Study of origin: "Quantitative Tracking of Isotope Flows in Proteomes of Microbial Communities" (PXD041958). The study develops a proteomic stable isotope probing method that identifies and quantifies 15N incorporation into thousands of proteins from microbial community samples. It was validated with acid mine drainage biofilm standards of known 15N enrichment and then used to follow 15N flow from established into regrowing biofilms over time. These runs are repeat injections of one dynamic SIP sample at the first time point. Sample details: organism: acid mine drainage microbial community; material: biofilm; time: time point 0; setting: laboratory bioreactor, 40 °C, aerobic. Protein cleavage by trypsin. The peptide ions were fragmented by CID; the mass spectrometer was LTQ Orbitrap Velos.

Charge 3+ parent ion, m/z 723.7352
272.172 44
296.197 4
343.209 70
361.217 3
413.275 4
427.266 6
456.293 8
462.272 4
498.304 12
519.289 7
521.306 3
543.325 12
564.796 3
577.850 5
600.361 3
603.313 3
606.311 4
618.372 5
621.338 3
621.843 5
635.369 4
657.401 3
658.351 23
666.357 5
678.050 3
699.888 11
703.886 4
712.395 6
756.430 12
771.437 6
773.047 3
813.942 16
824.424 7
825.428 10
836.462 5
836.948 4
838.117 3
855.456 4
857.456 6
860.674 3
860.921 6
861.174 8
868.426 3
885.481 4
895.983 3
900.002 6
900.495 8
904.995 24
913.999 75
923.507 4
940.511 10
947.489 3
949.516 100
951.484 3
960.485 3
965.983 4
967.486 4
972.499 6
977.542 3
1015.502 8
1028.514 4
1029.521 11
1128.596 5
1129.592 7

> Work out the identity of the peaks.
272.17 → y2
343.21 → y3
427.27 → b4
456.29 → y4
498.30 → b5
521.31 → b10 2+
543.33 → y5
564.80 → y10 2+
577.85 → b11 2+
635.37 → b12 2+
657.40 → internal-PSIVFL
658.35 → y6
699.89 → b13 2+
756.43 → b14 2+
771.44 → y7
813.94 → b15 2+
857.46 → b16 2+
905.00 → b17-H2O 2+
914.00 → b17 2+
940.51 → b18-H2O 2+
949.52 → b18 2+
1015.50 → y9
1128.60 → y10

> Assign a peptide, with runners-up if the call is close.
AKQVAPSIVFLDEIDSIAPR
Match probability: 0.99

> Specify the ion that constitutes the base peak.
The signal at m/z 949.516 corresponds to b18 2+, namely the first 18 residues (AKQVAPSIVFLDEIDSIA), charge 2+.

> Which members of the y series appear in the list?
y2, y3, y4, y5, y6, y7, y9 and y10.

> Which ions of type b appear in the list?
b4, b5, b10, b11, b12, b13, b14, b15, b16, b17 and b18.